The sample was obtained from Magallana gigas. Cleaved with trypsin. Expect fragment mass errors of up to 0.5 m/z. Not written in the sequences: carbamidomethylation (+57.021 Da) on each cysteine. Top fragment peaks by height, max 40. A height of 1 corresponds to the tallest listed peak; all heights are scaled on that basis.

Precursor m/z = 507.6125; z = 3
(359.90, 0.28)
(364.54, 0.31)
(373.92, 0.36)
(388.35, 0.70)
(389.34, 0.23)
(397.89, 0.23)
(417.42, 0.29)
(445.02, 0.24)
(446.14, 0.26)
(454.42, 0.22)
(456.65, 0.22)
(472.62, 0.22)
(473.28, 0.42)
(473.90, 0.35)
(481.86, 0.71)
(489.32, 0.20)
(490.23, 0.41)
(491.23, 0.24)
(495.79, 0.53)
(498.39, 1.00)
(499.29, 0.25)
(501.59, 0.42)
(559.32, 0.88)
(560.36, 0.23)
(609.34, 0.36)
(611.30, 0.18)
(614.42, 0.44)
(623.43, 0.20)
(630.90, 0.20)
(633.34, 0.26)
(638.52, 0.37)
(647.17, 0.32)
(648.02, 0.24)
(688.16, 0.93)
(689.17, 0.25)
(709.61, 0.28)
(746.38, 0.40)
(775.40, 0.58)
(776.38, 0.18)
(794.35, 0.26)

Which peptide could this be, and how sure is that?
VKFEELSEGLIEK [confident, 99%]

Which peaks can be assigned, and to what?
373.92: b6++ | 388.35: y7++ | 417.42: b7++ | 445.02: y8++ | 481.86: b8++ | 501.59: precursor-H2O+++ | 559.32: y5 | 560.36: y5 13C | 623.43: b11++ | 633.34: b5 | 647.17: y11++ | 688.16: b12++ | 746.38: b6 | 775.40: y7 | 776.38: y7 13C

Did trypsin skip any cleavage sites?
Missed cleavage count: 1; located after K2.